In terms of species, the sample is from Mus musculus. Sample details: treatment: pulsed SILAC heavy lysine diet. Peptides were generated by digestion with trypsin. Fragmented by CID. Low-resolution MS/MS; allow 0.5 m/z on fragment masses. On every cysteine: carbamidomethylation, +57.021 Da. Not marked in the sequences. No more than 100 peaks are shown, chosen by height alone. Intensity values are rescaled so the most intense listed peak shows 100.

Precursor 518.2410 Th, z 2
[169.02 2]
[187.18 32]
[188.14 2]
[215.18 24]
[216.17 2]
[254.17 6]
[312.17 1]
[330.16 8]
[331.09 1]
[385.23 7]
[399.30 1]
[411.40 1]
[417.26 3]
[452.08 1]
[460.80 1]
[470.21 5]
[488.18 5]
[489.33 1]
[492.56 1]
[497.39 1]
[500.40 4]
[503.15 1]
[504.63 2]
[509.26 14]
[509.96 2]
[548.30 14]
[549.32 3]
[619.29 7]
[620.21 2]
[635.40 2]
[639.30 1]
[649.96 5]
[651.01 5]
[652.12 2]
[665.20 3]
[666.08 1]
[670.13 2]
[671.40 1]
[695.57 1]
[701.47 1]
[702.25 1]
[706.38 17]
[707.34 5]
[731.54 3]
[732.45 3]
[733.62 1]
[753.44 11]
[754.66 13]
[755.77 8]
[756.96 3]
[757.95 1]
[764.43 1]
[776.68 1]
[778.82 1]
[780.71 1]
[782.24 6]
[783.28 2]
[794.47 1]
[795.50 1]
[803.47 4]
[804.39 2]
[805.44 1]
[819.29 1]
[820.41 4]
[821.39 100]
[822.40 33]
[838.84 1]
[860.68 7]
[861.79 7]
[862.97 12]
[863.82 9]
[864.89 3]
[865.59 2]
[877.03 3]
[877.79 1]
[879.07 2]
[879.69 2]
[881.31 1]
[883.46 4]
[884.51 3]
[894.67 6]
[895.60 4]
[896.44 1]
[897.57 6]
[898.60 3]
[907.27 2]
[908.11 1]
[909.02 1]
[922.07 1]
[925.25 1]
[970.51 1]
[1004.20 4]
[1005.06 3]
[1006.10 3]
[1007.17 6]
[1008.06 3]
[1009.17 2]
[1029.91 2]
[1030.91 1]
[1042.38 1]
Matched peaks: 187.18: a2; 215.18: b2; 254.17: y2; 330.16: b3; 385.23: y3; 417.26: b4; 470.21: b5-H2O; 488.18: b5; 489.33: b5 iso1; 509.26: parent-H2O++; 548.30: y4; 549.32: y4 iso1; 619.29: y5; 620.21: y5 iso1; 706.38: y6; 707.34: y6 iso1; 782.24: b7; 783.28: b7 iso1; 803.47: y7-H2O; 821.39: y7; 822.40: y7 iso1; 883.46: b8
Leading candidate: DVDSAYMTK[Label:13C(6)] (0.99)
Formula: C37[13C]6H68N10O17S; Precursor error: -1.1 ppm; Intensity explained: 58%; Cleavages seen: 7 of 8; Protein: Keratin, type II cytoskeletal 1 (Krt1, P04104); Location: 298-306; Taxon: Mus musculus; Measured neutral mass: 1034.467 Da; Order not fixed by the main ion series: D1-V2